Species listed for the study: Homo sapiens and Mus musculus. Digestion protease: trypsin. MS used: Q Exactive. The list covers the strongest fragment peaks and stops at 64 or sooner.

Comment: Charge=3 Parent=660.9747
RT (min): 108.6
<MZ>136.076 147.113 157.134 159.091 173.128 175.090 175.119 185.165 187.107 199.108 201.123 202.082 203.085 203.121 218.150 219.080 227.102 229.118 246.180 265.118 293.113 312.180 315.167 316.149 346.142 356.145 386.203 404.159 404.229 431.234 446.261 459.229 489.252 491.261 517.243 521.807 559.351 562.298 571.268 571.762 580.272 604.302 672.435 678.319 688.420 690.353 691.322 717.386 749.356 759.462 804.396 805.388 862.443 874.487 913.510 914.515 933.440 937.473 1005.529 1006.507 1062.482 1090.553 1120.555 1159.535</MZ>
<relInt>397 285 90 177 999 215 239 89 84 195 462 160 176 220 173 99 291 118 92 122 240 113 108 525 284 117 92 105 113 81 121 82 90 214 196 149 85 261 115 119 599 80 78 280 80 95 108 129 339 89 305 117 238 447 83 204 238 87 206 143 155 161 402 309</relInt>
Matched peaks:
147.11  y1 +K
218.15  y2 +A
404.23  y3 +W
491.26  y4 +S
562.30  y5 +A
690.35  y6 +Q
804.40  y7 +N
933.44  y8 +E
1062.48  y9 +E
1159.54  y10 +P
580.27  y10++
203.09  b2 +MA
404.16  b4 +SN
517.24  b5 +I
201.12  y2-NH3
571.27  y10-H2O++
571.76  y10-NH3++
175.09  a2
489.25  a5
315.17  internal SNI
356.15  internal PEE
386.20  internal ASNI
159.09  immonium W
Best hit: MASNIFGTPEENQASWAK
Assignment confidence: 99%
Modified residues: none | Chemical formula: C86H129N23O29S | Intensity explained: 37% | Bond coverage: 13 of 17 | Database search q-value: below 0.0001 | Precursor neutral mass: 1979.902 Da | Residues the ladder does not order: M1-A2, S3-N4, F6-T8